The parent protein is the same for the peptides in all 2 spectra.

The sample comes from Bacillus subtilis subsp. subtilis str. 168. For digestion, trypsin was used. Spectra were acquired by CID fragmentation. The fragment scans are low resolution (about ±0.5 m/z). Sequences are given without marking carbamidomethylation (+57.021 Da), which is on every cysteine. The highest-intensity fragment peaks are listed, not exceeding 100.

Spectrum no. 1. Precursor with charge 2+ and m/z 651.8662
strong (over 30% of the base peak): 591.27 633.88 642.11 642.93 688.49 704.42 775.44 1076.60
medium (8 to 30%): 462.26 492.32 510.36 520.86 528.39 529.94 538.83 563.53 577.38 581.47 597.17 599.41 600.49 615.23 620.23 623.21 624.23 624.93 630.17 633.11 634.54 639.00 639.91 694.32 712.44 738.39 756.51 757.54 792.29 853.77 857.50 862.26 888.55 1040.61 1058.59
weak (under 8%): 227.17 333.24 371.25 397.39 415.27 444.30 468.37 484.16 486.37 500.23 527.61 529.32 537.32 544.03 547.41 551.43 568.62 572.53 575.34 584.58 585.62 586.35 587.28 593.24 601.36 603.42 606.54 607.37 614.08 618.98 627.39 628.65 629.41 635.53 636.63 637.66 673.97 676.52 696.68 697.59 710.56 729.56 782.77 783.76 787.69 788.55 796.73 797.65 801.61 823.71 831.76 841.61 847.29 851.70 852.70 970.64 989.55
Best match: LISTIAIEEGTR
Estimated confidence: almost certain
Fragment ions:
  333.24 y3 +GTR
  462.26 y4 +E
  591.27 y5 +E
  704.42 y6 +I
  775.44 y7 +A
  888.55 y8 +I
  989.55 y9 +T
  1076.60 y10 +S
  538.83 y10^2+
  227.17 b2 +LI
  415.27 b4 +ST
  528.39 b5 +I
  599.41 b6 +A
  712.44 b7 +I
  841.61 b8 +E
  970.64 b9 +E
  444.30 y4-18
  1058.59 y10-18
  510.36 b5-18
  581.47 b6-18
  529.32 b5 isotope
  600.49 b6 isotope

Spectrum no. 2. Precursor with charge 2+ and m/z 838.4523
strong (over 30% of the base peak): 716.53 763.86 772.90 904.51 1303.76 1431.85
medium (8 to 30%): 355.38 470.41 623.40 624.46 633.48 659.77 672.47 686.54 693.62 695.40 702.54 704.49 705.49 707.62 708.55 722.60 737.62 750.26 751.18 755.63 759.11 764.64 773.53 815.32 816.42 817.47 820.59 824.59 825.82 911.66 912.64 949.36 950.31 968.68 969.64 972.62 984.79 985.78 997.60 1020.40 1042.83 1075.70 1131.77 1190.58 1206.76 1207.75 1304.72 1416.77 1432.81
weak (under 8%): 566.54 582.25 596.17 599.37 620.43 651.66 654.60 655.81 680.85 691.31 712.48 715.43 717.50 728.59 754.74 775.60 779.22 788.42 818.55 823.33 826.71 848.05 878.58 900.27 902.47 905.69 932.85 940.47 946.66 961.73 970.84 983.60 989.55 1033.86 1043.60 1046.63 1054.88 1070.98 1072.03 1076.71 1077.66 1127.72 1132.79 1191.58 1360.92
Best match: KLLDYAEAGDNIGALL
Estimated confidence: almost certain
Fragment ions:
  715.43 y7
  972.62 y10 +EAG
  1206.76 y12 +YA
  355.38 b3 +KLL
  470.41 b4 +D
  633.48 b5 +Y
  704.49 b6 +A
  904.51 b8 +EA
  961.73 b9 +G
  1190.58 b11 +DN
  1303.76 b12 +I
  1360.92 b13 +G
  1431.85 b14 +A
  716.53 b14^2+
  772.90 b15^2+ +L
  1416.77 y14-18
  686.54 b6-18
  905.69 b8 isotope
  1191.58 b11 isotope
  1207.75 y12 isotope
  1432.81 b14 isotope

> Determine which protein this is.
Elongation factor Tu (tuf, P33166).

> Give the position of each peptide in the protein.
KLLDYAEAGDNIGALL (266-281), LISTIAIEEGTR (365-376).

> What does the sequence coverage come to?
They cover 7% of the protein, 28 of its 396 residues.